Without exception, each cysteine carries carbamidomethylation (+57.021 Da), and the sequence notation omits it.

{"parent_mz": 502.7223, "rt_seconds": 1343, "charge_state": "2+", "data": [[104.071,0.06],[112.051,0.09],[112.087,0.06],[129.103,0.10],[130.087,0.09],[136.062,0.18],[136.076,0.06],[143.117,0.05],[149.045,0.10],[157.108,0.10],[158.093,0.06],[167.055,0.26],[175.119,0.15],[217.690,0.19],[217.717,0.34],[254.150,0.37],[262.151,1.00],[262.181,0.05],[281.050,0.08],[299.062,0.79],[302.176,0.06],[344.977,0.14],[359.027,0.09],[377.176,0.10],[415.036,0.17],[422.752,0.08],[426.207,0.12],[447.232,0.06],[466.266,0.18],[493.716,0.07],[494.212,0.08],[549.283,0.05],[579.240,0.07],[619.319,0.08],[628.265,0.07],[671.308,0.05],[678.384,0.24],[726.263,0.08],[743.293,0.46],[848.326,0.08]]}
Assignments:
175.119  y1 +R
262.151  y2 +S
377.176  y3 +D
579.240  y5 +SD
848.326  y8 +PGD
426.207  b4
628.265  b6 +SD
743.293  b7 +D
157.108  y1-H2O
158.093  y1-NH3
726.263  b7-NH3
493.716  prec-H2O^2
494.212  prec-NH3^2
112.087  imm. R-NH3
Best candidate: RPGDSDDSR (high, 99%)
Modified residues: none | Monoisotopic mass: 1003.4319 Da | Precursor error: -1.8 ppm | Intensity explained: 38% | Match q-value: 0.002 | Protein match: Heterogeneous nuclear ribonucleoprotein L (HNRNPL, P14866) | Observed mass: 1003.430 Da | Specificity: one end was not made by the enzyme

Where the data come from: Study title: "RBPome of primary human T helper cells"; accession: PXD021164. The sample under study is from Homo sapiens. Sample details: material: CD4+ T helper cells (TH0 culture); treatment: UV crosslinking; extract: oligo-dT RNA interactome capture eluate, RNase treated. The sample was digested using trypsin. Precursors were fragmented using HCD; instrument: Q Exactive HF.